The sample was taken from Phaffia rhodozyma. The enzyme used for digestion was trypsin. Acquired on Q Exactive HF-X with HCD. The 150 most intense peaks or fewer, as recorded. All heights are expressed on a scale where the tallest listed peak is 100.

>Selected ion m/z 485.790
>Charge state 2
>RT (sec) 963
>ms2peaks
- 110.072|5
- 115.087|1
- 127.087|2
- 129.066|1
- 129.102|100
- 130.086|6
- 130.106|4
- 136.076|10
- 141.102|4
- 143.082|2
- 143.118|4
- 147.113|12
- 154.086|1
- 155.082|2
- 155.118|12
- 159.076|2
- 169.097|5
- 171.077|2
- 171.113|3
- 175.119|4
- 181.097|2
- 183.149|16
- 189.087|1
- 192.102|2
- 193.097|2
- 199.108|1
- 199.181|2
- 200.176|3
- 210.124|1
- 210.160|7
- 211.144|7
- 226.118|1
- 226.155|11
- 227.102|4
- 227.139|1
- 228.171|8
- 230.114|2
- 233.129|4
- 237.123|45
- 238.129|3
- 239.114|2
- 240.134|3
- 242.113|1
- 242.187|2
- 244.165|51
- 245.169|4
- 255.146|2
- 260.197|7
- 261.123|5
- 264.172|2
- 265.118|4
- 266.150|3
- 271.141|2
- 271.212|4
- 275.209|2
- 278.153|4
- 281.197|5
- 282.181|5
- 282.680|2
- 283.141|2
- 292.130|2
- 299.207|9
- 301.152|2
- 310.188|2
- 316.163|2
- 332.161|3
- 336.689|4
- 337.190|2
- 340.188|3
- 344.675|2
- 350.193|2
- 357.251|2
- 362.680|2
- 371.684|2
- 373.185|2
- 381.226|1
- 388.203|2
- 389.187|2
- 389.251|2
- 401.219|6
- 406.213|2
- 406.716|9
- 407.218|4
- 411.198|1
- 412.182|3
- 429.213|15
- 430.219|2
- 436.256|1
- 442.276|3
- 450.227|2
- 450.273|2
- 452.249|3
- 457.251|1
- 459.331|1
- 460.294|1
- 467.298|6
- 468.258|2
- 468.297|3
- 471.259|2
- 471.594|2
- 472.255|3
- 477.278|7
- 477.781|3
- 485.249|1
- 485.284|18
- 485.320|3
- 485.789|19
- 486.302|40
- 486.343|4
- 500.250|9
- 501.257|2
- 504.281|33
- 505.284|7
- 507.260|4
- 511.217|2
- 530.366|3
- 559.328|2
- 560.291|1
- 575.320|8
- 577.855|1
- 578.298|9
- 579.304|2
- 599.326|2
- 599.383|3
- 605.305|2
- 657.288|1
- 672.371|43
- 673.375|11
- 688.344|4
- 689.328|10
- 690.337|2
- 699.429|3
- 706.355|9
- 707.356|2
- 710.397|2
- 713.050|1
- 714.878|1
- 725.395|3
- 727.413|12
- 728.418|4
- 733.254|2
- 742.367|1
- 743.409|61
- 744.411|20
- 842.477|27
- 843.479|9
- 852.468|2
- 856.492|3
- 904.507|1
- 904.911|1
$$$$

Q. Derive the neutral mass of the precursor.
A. That works out to 969.565 Da: (m/z − 1.00728) × 2.

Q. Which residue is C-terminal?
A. K, that is, lysine.

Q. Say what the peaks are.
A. y1 +K at 147.113, y2 +P at 244.165, y4 +PY at 504.281, y5 +A at 575.320, y6 +P at 672.371, y6++ at 336.689, y7 +A at 743.409, y8 +V at 842.477, b2 +KV at 228.171, b3 +A at 299.207, b5 +PA at 467.298, b7 +PY at 727.413, y1-H2O at 129.102, y1-NH3 at 130.086, y2-H2O at 226.155, y2-NH3 at 227.139, b2-H2O at 210.160, b2-NH3 at 211.144, b3-H2O at 281.197, b3-NH3 at 282.181, b5-NH3 at 450.273, a2 at 200.176, a3 at 271.212, precursor-NH3++ at 477.278, precursor++ at 485.789, internal AP-CO at 141.102, internal VA-CO at 143.118, internal AP at 169.097, internal VA at 171.113, internal PY-CO at 233.129, internal APA at 240.134, internal PY at 261.123, internal PAP at 266.150, internal APY at 332.161, internal PAPY at 429.213, imm(Y) at 136.076, y1-H2O isotope at 130.106, y2 isotope at 245.169, y6++ isotope at 337.190, internal PAPY isotope at 430.219, b5 isotope at 468.297, precursor-NH3++ isotope at 477.781, y4 isotope at 505.284, y6 isotope at 673.375, b7 isotope at 728.418, y7 isotope at 744.411, y8 isotope at 843.479

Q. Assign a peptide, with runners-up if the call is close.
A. KVAPAPYPK
How sure: 99%
Lower-ranked matches: none

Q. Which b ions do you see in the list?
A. b2, b3, b5 and b7.

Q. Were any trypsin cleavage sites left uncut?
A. Missed sites: 1, after K1.

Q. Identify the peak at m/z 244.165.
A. Assignment for m/z 244.165: y2, i.e. the last 2 residues (PK), charge 1+.